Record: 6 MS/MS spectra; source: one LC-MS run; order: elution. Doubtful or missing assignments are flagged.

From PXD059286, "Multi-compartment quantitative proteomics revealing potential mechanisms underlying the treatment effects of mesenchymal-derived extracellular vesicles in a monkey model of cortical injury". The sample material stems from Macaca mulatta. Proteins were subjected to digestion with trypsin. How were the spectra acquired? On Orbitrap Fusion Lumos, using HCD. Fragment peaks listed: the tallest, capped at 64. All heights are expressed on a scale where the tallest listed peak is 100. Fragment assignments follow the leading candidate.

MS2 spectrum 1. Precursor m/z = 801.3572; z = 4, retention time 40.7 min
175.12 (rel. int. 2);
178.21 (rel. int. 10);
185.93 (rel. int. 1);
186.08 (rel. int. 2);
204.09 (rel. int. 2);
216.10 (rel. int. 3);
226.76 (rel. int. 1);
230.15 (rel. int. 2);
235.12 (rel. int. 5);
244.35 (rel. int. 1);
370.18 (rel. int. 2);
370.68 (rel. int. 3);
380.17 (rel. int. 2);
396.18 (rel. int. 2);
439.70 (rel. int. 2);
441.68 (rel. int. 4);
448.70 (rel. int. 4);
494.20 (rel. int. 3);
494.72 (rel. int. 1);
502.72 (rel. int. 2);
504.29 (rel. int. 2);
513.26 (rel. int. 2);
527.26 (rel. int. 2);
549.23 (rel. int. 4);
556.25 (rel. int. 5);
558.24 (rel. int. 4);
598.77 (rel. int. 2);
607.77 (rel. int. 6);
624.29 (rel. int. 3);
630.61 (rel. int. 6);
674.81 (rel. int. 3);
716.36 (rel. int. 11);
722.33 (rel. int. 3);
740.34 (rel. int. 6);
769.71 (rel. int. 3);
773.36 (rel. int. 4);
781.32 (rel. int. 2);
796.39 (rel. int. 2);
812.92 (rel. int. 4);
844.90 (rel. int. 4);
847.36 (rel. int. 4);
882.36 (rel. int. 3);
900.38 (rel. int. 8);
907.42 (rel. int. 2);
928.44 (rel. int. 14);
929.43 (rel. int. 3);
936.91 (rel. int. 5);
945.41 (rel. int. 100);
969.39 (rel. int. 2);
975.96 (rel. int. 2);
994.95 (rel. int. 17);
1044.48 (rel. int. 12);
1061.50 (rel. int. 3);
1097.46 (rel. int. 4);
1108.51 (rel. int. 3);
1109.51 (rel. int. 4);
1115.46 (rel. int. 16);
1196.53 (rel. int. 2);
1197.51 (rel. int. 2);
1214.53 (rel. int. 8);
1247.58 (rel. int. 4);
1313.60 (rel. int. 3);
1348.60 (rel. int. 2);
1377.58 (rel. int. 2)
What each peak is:
945.41 y16++
994.95 y17++
1115.46 b10
1044.48 y18++
1214.53 b11
900.38 b8
630.61 y16+++
740.34 b7
607.77 b11++
556.25 b5
936.91 y16-NH3++
235.12 b2
558.24 b10++
1097.46 b10-H2O
441.68 b8-H2O++
847.36 y14++
549.23 b10-H2O++
1313.60 b12
216.10 int SQ
722.33 b7-H2O
494.20 b9++
370.68 b7++
882.36 b8-H2O
1108.51 y19++
598.77 b11-H2O++
1196.53 b11-H2O
781.32 y7
513.26 int PVC(cam)R
1197.51 b11-NH3
380.17 b3-H2O
175.12 y1
969.39 b9-H2O
Peptide call: HPYTGPSC(cam)SQVVPVC(cam)RPNPC(cam)QNSGTC(cam)SR
Confidence: 0.90
Competing matches: -
Calculated mass: 3201.3961 Da; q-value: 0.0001; Measured neutral mass: 3201.400 Da

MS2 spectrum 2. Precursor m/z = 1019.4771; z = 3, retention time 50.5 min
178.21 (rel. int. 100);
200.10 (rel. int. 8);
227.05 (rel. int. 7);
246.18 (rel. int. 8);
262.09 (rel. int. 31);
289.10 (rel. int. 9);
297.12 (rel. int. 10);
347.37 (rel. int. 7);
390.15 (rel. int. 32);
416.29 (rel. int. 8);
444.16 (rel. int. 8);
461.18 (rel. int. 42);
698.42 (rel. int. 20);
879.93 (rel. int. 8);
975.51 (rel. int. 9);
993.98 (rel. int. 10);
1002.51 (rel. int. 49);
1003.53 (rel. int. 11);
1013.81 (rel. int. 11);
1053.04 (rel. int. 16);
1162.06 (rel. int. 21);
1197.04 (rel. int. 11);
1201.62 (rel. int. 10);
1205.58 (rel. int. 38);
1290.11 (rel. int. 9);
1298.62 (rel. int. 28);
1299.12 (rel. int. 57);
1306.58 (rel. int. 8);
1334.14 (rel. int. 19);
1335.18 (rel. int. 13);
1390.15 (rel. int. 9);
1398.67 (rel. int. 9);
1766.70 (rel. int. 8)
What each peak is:
1299.12 y23++ isotope
1002.51 y18++
461.18 b4
1205.58 y22++
390.15 b3
262.09 b2
1298.62 y23++
1162.06 y21++
698.42 y7
1334.14 y24++
1053.04 y19++
1013.81 parent-NH3+++
1201.62 y11
993.98 y18-NH3++
1290.11 y23-NH3++
975.51 y9
289.10 int C(cam)Q
246.18 y2
200.10 int QA
416.29 y4
444.16 b4-NH3
Peptide call: TC(cam)QAWSSMTPHSHSRTPENYPNAGLVK
Confidence: 0.90
Competing matches: -
Calculated mass: 3055.4029 Da; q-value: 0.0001; Measured neutral mass: 3055.409 Da

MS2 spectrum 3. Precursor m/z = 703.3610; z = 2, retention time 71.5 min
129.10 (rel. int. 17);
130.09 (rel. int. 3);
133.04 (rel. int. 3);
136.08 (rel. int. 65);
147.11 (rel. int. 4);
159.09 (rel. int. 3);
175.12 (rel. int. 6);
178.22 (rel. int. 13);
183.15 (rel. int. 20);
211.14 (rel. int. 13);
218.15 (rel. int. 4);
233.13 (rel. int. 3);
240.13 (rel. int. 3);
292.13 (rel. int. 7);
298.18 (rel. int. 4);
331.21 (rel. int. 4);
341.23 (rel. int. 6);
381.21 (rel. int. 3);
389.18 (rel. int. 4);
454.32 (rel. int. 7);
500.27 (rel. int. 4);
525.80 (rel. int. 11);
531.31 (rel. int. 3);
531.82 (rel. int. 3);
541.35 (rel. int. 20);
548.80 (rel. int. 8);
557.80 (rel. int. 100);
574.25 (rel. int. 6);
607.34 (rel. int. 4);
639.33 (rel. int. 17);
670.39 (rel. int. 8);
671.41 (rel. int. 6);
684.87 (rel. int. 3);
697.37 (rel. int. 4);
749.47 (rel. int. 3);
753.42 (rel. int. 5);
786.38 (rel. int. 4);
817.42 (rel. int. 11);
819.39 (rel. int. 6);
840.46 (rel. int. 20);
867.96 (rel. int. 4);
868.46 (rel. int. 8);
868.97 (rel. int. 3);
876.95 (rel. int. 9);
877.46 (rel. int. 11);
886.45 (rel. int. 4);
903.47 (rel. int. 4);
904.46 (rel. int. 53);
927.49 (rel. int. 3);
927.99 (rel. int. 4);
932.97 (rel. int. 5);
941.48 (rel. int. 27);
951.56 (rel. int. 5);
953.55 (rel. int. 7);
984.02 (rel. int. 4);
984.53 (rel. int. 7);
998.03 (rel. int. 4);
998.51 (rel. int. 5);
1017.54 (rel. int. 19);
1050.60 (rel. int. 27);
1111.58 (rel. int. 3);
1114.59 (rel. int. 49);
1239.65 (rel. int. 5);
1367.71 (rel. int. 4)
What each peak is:
557.80 y10++
136.08 Imm-Y
904.46 y8
1114.59 y10
1050.60 y10-CH4SO
840.46 y8-CH4SO
183.15 int PL-CO
541.35 y5
1017.54 y9
639.33 y11++
211.14 int PL
525.80 y10-CH4SO++
817.42 y7
670.39 y6
548.80 y10-H2O++
953.55 y9-CH4SO
292.13 b3
175.12 y1
574.25 int PLSM(ox)E
753.42 y7-CH4SO
298.18 int PLS
389.18 b4
607.34 y11-CH4SO++
331.21 y3
886.45 y8-H2O
500.27 y9-H2O++
Peptide call: GAYPLSM(ox)EPIGVR
Confidence: 0.99
Competing matches: -
Calculated mass: 1404.7071 Da; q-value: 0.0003; Measured neutral mass: 1404.707 Da

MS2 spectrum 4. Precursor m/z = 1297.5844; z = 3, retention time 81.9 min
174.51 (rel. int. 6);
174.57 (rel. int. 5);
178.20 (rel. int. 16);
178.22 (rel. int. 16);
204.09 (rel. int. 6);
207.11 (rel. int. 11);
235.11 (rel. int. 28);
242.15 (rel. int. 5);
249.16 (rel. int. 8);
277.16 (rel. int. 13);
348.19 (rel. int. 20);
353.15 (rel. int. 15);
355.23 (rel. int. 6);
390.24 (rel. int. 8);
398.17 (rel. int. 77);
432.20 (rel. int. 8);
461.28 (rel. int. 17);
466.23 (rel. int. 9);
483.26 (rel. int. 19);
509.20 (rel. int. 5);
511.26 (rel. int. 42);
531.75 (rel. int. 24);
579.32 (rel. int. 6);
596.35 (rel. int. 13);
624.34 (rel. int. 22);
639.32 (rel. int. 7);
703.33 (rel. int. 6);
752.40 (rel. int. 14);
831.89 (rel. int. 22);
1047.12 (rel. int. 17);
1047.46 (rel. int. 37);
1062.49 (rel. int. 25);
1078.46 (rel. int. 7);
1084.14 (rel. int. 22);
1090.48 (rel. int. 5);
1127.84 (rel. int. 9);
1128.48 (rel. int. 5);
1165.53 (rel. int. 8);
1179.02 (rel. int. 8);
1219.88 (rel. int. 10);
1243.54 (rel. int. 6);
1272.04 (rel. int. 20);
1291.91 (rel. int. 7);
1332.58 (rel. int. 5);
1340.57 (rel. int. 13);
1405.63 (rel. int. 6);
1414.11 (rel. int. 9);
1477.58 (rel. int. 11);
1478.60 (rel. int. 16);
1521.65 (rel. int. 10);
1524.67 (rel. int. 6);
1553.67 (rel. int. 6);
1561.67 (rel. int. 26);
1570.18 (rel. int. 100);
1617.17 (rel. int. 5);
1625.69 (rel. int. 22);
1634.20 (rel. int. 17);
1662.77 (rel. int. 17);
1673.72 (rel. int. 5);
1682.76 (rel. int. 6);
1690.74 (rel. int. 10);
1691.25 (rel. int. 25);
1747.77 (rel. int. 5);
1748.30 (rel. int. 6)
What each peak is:
1570.18 y26++
398.17 b3
511.26 b4
235.11 b2
1561.67 y26-NH3++
1062.49 y8
1691.25 y28++ isotope
531.75 y8++
624.34 b5
831.89 y13++
1625.69 y27-NH3++
348.19 int AYL
1272.04 y21++
483.26 a4
461.28 int AYLL
1634.20 y27++
1662.77 y13
752.40 b6
1340.57 y22++
596.35 a5
277.16 int YL
207.11 a2
1521.65 y25++
1690.74 y28++
1414.11 y23++
432.20 y3
249.16 int YL-CO
390.24 int YLL
1291.91 parent-NH3+++
703.33 y11++
355.23 int LLQ
1405.63 y11
242.15 int LQ
Peptide call: YAYLLQPSQFHGEAC(cam)NFSDKEVEDC(cam)VTNRPC(cam)R
Confidence: 0.90
Competing matches: -
Calculated mass: 3889.7247 Da; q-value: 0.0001; Taxon: Macaca mulatta; Measured neutral mass: 3889.731 Da

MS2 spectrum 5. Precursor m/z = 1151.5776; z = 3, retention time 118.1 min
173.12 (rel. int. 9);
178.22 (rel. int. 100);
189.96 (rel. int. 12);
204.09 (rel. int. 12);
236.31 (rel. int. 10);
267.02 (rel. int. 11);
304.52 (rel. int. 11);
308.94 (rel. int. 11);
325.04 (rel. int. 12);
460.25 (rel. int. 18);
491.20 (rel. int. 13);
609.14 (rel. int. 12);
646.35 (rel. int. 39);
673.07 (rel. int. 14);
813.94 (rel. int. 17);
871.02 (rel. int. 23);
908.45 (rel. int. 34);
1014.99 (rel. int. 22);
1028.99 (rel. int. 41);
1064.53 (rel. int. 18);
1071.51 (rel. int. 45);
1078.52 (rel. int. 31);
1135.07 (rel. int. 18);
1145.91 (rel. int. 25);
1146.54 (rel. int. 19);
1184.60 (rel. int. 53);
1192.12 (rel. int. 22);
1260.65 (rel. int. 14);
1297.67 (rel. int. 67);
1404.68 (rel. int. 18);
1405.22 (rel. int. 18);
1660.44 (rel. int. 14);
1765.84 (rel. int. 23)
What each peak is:
1297.67 y11
1184.60 y10
1071.51 y9
1028.99 b18++
646.35 y6
908.45 y8
1078.52 b19++
1145.91 parent-NH3+++
1765.84 b15
1014.99 y18-H2O++
1135.07 b20++
460.25 y4
Peptide call: LTSLSDRYVSHFETEGPHVLLYFDSVPTSR
Confidence: 0.90
Competing matches: -
Calculated mass: 3451.7048 Da; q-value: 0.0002; Measured neutral mass: 3451.711 Da

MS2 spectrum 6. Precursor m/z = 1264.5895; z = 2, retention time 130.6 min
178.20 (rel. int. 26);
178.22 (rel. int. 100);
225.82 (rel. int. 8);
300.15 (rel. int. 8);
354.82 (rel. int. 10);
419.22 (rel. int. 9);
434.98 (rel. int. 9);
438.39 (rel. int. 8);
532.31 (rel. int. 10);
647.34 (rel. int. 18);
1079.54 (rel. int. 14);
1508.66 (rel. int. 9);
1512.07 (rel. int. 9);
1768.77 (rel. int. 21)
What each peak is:
1768.77 y16
647.34 y6
1079.54 y10
532.31 y5
419.22 y4
Peptide call: EEAFLGITDENTEGEFVDLTGNK
Confidence: 0.60
Competing matches: -
Measured neutral mass: 2527.164 Da